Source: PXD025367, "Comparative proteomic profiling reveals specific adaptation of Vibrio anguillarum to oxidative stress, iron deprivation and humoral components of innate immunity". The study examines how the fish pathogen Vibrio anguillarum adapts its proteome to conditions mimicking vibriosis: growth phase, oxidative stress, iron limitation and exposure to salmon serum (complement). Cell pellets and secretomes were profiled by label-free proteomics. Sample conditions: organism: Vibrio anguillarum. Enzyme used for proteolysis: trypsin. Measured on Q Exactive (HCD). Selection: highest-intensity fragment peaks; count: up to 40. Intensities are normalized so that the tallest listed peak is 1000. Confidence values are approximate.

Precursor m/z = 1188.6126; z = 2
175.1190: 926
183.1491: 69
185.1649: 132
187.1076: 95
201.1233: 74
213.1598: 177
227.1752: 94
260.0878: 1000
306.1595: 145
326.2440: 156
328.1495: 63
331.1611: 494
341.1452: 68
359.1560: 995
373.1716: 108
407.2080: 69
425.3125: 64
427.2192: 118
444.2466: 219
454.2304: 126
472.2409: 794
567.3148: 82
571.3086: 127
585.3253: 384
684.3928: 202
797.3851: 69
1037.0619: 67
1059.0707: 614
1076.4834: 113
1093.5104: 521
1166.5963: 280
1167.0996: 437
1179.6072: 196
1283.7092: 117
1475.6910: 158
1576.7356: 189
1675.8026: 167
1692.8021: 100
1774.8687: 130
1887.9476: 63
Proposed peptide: SGDVIIVVTGWRPGPGYTNTMR
How sure: probable
Modified residues: none; Molecular formula: C105H166N30O31S; Precursor mass error: +2.1 ppm; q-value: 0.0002; Precursor neutral mass: 2375.211 Da; Residues whose order the peaks leave open: S1-D3, T9-R12, P13-N19
Fragment annotation: 260.0878: b(3); 359.1560: b(4); 175.1190: y(1); 472.2409: b(5); 1059.0707: y(19)^2+; 1093.5104: y(10); 331.1611: a(4); 585.3253: b(6); 444.2466: a(5); 684.3928: b(7); 1179.6072: parent-H2O^2+; 1576.7356: y(14)-NH3; 213.1598: int VI; 1675.8026: y(15)-NH3; 1475.6910: y(13)-NH3; 326.2440: int VII; 306.1595: y(2); 185.1649: int VI-CO; 1774.8687: y(16)-NH3; 454.2304: b(5)-H2O; 1283.7092: b(12); 1076.4834: y(10)-NH3; 227.1752: int II; 567.3148: b(6)-H2O; 201.1233: int VT; 407.2080: y(3); 797.3851: y(14)^2+; 341.1452: b(4)-H2O; 425.3125: int VIIV; 1887.9476: y(17)-NH3